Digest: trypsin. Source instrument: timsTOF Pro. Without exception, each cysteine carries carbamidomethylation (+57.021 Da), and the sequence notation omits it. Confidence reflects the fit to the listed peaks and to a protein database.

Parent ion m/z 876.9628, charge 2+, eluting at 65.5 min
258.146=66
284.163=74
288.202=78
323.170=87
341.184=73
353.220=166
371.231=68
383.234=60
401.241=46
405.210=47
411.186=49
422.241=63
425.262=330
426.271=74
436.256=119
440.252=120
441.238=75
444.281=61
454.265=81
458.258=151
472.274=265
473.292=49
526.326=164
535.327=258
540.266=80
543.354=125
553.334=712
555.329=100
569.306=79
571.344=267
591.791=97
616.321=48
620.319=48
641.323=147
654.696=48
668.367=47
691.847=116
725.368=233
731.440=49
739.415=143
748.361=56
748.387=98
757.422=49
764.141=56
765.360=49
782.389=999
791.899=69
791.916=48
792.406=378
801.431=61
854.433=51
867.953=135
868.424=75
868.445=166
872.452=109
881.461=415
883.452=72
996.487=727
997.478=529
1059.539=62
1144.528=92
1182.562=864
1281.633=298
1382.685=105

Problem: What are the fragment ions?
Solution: 258.146 is b3; 288.202 is y2; 353.220 is b4-H2O; 371.231 is b4; 401.241 is internal SLTV; 425.262 is y3; 441.238 is y8²⁺; 444.281 is a5; 454.265 is b5-H2O; 472.274 is b5; 543.354 is a6; 553.334 is b6-H2O; 571.344 is b6; 591.791 is y10²⁺; 641.323 is y11²⁺; 691.847 is y12²⁺; 725.368 is y6; 739.415 is b7-H2O; 748.387 is y13²⁺; 757.422 is b7; 765.360 is y7-NH3; 782.389 is y7; 791.899 is y14²⁺; 854.433 is b8-H2O; 867.953 is p-H2O²⁺; 868.445 is p-NH3²⁺; 872.452 is b8; 881.461 is y8; 996.487 is y9; 1182.562 is y10; 1281.633 is y11; 1382.685 is y12

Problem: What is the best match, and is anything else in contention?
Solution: GISLTVWDVGGQDHLR
Estimated confidence: firm

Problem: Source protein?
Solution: Uncharacterized protein (EDS130_LOCUS6044, A0A813UDW6, Adineta ricciae), residues 74 to 89 (not unique: other genes encoding it, 5).